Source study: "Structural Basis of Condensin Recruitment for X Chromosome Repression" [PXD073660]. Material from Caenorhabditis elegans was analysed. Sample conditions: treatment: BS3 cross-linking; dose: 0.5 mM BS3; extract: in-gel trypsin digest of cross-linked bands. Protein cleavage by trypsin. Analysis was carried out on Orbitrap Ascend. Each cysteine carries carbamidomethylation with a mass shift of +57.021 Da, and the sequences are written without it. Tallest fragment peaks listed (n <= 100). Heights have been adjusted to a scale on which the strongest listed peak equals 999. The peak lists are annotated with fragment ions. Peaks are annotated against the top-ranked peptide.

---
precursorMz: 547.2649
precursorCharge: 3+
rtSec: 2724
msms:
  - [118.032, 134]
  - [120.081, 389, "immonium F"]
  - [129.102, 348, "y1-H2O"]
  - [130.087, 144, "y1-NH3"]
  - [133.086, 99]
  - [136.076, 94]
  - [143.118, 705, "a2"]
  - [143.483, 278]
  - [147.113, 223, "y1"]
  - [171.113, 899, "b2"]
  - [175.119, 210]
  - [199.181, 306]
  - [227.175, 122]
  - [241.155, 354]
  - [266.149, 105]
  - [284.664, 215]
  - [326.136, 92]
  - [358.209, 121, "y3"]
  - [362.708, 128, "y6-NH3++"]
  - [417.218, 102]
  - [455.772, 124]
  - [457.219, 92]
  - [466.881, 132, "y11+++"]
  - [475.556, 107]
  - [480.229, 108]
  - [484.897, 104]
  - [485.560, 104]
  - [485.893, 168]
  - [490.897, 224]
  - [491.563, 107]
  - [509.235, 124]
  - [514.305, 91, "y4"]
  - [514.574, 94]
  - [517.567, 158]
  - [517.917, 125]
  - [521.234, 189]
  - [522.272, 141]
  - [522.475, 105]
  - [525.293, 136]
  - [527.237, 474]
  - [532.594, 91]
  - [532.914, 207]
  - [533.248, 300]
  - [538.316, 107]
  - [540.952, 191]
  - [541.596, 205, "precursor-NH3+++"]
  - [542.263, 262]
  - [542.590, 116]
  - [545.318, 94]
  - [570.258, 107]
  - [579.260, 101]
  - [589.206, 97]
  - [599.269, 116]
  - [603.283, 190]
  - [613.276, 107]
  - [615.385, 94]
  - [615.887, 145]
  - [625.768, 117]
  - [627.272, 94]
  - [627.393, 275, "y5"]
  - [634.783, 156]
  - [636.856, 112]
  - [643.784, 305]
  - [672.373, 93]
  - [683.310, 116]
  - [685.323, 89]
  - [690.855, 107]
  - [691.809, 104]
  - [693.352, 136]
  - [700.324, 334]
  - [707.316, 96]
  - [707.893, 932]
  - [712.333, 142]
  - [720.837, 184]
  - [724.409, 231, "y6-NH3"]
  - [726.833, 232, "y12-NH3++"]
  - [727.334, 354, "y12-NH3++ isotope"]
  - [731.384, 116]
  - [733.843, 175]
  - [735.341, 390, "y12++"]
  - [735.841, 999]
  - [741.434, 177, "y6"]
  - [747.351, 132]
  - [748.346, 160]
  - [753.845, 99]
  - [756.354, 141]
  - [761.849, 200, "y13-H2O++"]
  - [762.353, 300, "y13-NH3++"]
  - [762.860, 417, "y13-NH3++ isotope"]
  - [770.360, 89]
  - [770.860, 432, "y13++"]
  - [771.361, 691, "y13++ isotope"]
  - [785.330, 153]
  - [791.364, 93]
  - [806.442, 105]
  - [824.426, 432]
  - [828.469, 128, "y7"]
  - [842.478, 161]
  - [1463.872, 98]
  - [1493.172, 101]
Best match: VAALEQFSNLRPNK, carrying an iron(III) ion in place of three protons (+52.911 Da) at an undetermined site
Conf.: probable, 90%
Taxon: Caenorhabditis elegans; Neutral mass: 1638.773 Da